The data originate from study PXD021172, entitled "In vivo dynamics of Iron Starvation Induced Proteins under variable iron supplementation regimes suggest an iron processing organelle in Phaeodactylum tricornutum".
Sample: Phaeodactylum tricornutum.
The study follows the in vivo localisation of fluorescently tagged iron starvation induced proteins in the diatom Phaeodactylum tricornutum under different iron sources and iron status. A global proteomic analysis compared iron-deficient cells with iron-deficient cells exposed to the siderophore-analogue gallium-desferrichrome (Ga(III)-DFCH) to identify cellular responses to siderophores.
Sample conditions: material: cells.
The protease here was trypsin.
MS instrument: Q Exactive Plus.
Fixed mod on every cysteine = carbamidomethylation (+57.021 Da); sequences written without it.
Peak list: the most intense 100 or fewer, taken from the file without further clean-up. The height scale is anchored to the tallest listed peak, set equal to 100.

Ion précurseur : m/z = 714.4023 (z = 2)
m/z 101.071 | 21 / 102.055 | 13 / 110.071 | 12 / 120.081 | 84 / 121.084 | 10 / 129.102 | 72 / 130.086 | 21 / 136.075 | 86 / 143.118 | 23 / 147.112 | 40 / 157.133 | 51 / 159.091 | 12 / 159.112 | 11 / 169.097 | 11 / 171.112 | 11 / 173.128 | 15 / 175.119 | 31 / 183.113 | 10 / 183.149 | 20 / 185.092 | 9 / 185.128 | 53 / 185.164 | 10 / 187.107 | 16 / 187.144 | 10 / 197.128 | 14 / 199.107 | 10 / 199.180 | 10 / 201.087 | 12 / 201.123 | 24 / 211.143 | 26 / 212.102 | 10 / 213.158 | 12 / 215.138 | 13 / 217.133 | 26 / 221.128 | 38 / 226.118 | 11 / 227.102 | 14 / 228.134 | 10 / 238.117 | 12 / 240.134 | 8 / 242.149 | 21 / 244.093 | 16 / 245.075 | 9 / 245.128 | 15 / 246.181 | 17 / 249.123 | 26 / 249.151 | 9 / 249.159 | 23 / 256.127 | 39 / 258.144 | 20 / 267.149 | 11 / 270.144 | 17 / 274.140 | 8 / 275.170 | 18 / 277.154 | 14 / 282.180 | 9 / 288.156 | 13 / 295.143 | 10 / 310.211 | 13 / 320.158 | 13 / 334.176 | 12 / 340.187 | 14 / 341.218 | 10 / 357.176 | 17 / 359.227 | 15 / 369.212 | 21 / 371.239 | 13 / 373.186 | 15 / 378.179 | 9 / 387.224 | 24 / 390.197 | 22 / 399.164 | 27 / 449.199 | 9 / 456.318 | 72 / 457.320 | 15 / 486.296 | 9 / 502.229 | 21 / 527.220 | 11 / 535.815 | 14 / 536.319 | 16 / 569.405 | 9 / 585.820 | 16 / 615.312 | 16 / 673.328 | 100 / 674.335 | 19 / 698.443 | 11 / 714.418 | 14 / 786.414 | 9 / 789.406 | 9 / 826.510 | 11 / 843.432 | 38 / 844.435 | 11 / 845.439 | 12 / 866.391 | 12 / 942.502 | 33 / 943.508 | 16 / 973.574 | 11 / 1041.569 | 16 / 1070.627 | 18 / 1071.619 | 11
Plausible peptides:
* VSSLVVGLPWDQK (prob. 0.90)
Mods: none | Elemental formula: C66H106N16O19 | Theoretical neutral mass: 1426.7820 Da | Error: +5.6 ppm | Intensity explained: 35% | Protein match: Succinate-semialdehyde dehydrogenase, mitochondrial (PTTT1_LOCUS54168, A0A8J9SK76) | Residues: 374-386 | Neutral mass: 1426.790 Da | Order taken from the database: V1-S2, P9-W10
Fragment matches: 673.328 = y5+, 129.102 = y1-H2O+, 147.112 = y1+, 256.127 = b3-H2O+, 843.432 = y7+, 942.502 = y8+, 399.164 = PWD internal, 387.224 = b4+, 390.197 = y3+, 130.086 = y1-NH3+, 369.212 = b4-H2O+, 101.071 = immonium Q, 258.144 = y2-NH3+, 674.335 = y5+ isotope, 275.170 = y2+, 270.144 = SSL-H2O internal, 187.107 = b2+, 1041.569 = y9+, 943.508 = y8+ isotope, 359.227 = a4+, 288.156 = SSL internal, 159.091 = immonium W, 845.439 = y7+ 2nd isotope, 159.112 = a2+, 844.435 = y7+ isotope, 527.220 = PWDQ internal, 169.097 = b2-H2O+, 786.414 = y6+, 486.296 = b5+, 274.140 = b3+